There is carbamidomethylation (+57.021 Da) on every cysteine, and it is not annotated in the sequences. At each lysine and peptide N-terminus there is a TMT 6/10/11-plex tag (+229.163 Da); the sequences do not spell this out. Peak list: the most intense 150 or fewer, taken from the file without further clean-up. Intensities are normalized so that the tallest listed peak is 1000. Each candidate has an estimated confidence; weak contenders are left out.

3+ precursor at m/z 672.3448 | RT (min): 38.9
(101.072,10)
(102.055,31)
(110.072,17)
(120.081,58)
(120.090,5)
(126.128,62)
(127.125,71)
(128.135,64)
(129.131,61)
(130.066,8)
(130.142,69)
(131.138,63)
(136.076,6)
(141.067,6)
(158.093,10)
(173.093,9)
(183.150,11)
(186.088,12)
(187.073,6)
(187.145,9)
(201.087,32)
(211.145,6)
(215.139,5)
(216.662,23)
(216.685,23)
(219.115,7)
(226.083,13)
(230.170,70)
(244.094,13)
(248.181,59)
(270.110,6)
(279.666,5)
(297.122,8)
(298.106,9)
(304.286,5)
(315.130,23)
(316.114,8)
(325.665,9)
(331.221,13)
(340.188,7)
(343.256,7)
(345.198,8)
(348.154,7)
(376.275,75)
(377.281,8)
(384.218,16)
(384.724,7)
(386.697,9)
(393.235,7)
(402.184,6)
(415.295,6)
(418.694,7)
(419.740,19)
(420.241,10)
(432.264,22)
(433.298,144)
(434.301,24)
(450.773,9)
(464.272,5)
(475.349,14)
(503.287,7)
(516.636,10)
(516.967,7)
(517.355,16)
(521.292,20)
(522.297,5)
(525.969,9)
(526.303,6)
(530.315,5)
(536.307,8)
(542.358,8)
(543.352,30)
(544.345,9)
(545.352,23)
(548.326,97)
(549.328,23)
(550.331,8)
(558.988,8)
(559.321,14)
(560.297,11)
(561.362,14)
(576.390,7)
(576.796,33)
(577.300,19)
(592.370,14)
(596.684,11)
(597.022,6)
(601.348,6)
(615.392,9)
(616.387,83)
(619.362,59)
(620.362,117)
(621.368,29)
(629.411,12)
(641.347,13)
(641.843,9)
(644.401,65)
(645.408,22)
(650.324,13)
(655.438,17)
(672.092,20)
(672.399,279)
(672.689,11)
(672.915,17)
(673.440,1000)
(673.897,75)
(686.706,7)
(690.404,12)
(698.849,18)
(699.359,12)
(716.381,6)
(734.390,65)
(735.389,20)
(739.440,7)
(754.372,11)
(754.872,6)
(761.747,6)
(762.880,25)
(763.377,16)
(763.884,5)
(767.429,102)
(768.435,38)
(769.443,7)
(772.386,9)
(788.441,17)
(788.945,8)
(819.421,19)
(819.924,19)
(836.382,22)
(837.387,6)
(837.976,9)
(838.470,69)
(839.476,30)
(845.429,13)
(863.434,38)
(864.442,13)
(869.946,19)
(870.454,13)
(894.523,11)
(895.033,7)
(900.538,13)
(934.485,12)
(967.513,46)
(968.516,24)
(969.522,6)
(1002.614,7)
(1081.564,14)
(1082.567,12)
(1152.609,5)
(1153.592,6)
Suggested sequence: YAGVFAENAEDADGK - almost certain
Share of listed intensity explained: 42%
Protein match: C1GALT1-specific chaperone 1 (C1galt1c1, Q499P3)
Residues: 227-241
Fragment matches: 102.055 (immonium E), 120.081 (immonium F), 126.128 (reporter), 127.125 (reporter), 128.135 (reporter), 129.131 (reporter), 130.142 (reporter), 131.138 (reporter), 136.076 (immonium Y), 158.093 (int. NA-CO), 173.093 (int. AE-CO), 186.088 (int. NA), 187.073 (int. DA), 201.087 (int. AE), 219.115 (int. FA), 226.083 (int. EN-H2O), 230.170 (tag ion), 244.094 (int. EN), 297.122 (int. AEN-H2O), 298.106 (int. AED-H2O), 315.130 (int. AEN), 316.114 (int. AED), 348.154 (int. FAE), 376.275 (y1), 377.281 (y1 M+1), 393.235 (b1), 433.298 (y2), 434.301 (y2 M+1), 464.272 (b2), 503.287 (b3-H2O), 521.292 (b3), 522.297 (b3 M+1), 530.315 (y3-H2O), 548.326 (y3), 549.328 (y3 M+1), 550.331 (y3 M+2), 592.370 (a4), 601.348 (y4-H2O), 619.362 (y4), 620.362 (b4), 621.368 (b4 M+1), 716.381 (y5-H2O), 734.390 (y5), 735.389 (y5 M+1), 739.440 (a5), 767.429 (b5), 768.435 (b5 M+1), 769.443 (b5 M+2), 838.470 (b6), 839.476 (b6 M+1), 845.429 (y6-H2O), 863.434 (y6), 864.442 (y6 M+1), 967.513 (b7), 968.516 (b7 M+1), 969.522 (b7 M+2), 1081.564 (b8), 1082.567 (b8 M+1)

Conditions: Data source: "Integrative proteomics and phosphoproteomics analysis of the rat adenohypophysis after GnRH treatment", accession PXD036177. The sample is from Rattus norvegicus. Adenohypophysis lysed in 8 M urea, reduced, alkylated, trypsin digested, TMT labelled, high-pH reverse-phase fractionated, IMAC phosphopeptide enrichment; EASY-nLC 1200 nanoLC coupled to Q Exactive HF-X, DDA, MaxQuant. The peptides come from proteins digested with trypsin. Ion dissociation was performed by HCD.